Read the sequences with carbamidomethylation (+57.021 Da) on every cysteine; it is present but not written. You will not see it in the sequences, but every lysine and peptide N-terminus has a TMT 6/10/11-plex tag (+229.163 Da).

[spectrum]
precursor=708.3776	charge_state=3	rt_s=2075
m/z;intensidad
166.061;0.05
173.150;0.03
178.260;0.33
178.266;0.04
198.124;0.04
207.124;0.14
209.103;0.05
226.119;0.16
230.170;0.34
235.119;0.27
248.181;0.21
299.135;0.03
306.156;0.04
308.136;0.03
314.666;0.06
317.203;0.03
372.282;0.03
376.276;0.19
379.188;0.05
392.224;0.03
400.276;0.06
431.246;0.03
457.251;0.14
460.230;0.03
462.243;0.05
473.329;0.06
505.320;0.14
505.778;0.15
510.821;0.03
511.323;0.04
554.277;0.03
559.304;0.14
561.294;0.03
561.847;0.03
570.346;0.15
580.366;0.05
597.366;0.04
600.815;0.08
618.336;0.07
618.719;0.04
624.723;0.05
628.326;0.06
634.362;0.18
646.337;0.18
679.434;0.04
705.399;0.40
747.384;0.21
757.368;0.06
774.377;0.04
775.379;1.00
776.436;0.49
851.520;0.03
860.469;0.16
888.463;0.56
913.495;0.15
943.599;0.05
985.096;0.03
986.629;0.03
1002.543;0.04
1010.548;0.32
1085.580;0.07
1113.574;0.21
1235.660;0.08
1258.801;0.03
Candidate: SGGQSEIPQPHAAEEK (prob. 0.99)
Molecular formula: C85[13C]8H149N23[15N]2O31
Calculated monoisotopic mass: 2122.1060 Da
Precursor mass error: +2.3 ppm
Share of listed intensity explained: 76%
Cleavages seen: 13 of 15
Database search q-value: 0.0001
What each peak is: internal-PQ-CO at 198.124; internal-PH-CO at 207.124; internal-HA at 209.103; internal-PQ at 226.119; tag ion at 230.170; internal-PH at 235.119; internal-PHA at 306.156; b1 at 317.203; y1 at 376.276; b3 at 431.246; y6 2+ at 457.251; internal-PQPH at 460.230; y2 at 505.320; y7 2+ at 505.778; b4 at 559.304; y8-NH3 2+ at 561.294; y9 2+ at 618.336; b5-H2O at 628.326; y3 at 634.362; b5 at 646.337; y4 at 705.399; a6 at 747.384; b6-H2O at 757.368; b6 at 775.379; y5 at 776.436; a7 at 860.469; b7 at 888.463; y6 at 913.495; y7 at 1010.548; a9 at 1085.580; b9 at 1113.574; y9 at 1235.660

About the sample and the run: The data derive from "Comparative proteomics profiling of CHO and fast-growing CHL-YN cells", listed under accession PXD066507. The sample originates from Cricetulus griseus. The sample: tmt channels: CHO-K1-IgG cells, CHL-YN-IgG cells, lung tissue (triplicates); fraction: 24. Proteins were cut into peptides with trypsin. Fragmentation: HCD; instrument: Orbitrap Fusion Lumos.